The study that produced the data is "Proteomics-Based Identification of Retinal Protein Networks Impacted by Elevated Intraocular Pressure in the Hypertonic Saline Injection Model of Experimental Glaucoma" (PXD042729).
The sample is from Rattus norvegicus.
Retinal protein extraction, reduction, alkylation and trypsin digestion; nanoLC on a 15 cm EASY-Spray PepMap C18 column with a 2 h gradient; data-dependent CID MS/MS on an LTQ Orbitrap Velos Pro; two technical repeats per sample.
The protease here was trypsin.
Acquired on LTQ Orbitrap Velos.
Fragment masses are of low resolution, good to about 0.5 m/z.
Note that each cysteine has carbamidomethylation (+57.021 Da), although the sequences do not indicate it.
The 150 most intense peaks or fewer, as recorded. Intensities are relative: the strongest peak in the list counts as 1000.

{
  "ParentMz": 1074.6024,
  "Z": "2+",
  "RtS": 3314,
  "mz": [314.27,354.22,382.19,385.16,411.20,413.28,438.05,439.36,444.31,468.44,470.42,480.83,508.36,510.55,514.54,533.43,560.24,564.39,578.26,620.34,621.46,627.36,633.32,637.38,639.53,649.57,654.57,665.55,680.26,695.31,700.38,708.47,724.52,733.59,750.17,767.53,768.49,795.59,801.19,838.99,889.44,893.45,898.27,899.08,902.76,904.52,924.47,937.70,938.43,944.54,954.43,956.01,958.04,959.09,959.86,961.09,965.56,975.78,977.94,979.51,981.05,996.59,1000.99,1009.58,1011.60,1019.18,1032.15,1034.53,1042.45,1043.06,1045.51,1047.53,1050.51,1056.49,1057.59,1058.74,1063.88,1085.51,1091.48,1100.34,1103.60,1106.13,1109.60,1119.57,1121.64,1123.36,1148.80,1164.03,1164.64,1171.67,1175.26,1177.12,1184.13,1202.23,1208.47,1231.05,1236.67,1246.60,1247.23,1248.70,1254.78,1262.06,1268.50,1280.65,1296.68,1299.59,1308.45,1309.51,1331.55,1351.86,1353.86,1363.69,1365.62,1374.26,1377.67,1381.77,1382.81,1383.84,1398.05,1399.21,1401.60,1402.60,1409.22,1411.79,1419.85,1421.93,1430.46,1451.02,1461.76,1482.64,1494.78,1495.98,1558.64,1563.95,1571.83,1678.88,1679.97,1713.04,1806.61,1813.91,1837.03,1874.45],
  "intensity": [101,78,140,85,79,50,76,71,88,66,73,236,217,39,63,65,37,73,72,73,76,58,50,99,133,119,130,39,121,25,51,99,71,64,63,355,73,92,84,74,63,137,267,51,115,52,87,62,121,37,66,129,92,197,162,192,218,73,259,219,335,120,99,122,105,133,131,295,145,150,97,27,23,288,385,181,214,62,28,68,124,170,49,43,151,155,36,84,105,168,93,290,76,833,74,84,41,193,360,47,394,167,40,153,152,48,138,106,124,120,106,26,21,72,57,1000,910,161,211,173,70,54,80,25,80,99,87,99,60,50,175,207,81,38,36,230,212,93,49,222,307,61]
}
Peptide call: LQELGLLPLLTDEGSVRPTP
Est. probability: 0.90
Other candidates: n/a
Modified residues: none | Formula: C96H162N24O31 | Calculated monoisotopic mass: 2147.1838 Da | Cleavages seen: 5 of 19 | Measured neutral mass: 2147.190 Da | Order not shown by the fragments: L1-L6, P8-L9, L10-V16, P18-P20
Explained peaks: 314.27 -> y3, 470.42 -> y4, 1171.67 -> y11, 1381.77 -> y13, 1494.78 -> y14, 654.57 -> b6, 767.53 -> b7, 1678.88 -> b16, 1363.69 -> y13-H2O, 354.22 -> b3-NH3, 637.38 -> b6-NH3, 768.49 -> b7 M+1, 1382.81 -> y13 M+1, 1679.97 -> b16 M+1